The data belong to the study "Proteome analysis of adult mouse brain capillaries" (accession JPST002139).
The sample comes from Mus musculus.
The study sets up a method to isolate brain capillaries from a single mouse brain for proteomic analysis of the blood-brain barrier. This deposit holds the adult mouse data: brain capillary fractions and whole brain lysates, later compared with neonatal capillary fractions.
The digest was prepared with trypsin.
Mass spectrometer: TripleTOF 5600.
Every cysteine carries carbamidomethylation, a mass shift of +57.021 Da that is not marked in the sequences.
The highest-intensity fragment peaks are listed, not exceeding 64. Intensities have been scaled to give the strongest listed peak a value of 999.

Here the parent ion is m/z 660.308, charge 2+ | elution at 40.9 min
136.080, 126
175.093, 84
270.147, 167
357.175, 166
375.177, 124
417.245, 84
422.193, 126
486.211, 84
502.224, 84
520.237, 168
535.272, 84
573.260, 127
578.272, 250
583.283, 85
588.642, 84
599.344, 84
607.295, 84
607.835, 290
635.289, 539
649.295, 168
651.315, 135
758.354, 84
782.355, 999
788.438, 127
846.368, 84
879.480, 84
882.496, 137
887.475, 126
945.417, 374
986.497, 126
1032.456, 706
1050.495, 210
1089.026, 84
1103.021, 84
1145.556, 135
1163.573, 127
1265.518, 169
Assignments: 782.355 (y7+); 1032.456 (y9+); 635.289 (y6+); 945.417 (y8+); 578.272 (y5+); 520.237 (b5-H2O+); 270.147 (b3-H2O+); 357.175 (b4-H2O+); 1145.556 (y10+)
Peptide call: SSLSYFGGVCSR (0.99)
Modified residues: only the fixed ones
Elemental formula: C56H86N16O19S
Intensity explained: 52%
Cleavages seen: 6 of 11
Protein match: Disintegrin and metalloproteinase domain-containing protein 23 (Adam23, Q9R1V7)
Residues: 396-407
Protein's organism: Mus musculus
Stretches of unproven order: G8-R12